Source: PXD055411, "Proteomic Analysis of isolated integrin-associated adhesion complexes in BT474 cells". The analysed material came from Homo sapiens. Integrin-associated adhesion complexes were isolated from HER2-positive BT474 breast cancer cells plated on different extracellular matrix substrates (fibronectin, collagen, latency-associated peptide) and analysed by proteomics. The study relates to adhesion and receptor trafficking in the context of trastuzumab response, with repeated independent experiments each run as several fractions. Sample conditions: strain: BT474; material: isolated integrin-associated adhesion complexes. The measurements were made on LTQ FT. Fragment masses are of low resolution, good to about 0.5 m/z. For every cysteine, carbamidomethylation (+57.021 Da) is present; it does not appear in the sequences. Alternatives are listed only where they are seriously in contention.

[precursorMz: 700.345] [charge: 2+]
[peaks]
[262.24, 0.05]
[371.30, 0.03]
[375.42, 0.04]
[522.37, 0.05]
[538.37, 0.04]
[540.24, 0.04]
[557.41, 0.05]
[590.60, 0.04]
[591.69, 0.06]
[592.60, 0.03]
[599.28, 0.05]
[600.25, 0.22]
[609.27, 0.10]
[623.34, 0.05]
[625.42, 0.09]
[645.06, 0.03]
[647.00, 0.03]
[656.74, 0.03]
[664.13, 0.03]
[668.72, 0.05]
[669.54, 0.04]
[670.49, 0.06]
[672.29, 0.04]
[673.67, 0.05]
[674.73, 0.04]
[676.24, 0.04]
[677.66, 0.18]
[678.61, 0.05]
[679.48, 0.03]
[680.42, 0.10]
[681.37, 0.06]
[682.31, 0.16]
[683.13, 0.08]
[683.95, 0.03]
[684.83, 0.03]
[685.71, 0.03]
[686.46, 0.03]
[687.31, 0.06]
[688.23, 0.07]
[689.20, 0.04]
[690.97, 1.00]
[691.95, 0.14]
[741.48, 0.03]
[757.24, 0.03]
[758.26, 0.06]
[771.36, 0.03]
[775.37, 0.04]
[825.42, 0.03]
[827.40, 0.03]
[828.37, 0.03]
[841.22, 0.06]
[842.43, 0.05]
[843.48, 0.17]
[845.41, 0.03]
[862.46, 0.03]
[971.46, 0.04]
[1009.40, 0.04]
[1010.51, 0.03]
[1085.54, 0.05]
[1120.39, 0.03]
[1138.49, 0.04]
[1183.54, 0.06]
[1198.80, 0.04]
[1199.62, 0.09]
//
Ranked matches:
1. SLNNQFASFIDK[Oxidation] | 0.99
Theoretical neutral mass: 1398.6779 Da
Cleavages seen: 7 of 11
Source protein: Keratin, type II cytoskeletal 1 (KRT1, P04264)
Location: 186-197
Protein's organism: Homo sapiens
Neutral mass: 1398.675 Da
Order not shown by the fragments: S1-L2, F6-A7, I10-K12
Ion assignments:
538.37  y4
625.42  y5
843.48  y7
971.46  y8
1085.54  y9
1199.62  y10
600.25  y10²⁺
557.41  b5
775.37  b7
862.46  b8
1009.40  b9
825.42  y7-H2O
540.24  b5-NH3
687.31  b6-NH3
845.41  b8-NH3
690.97  precursor-H2O²⁺
1010.51  b9+i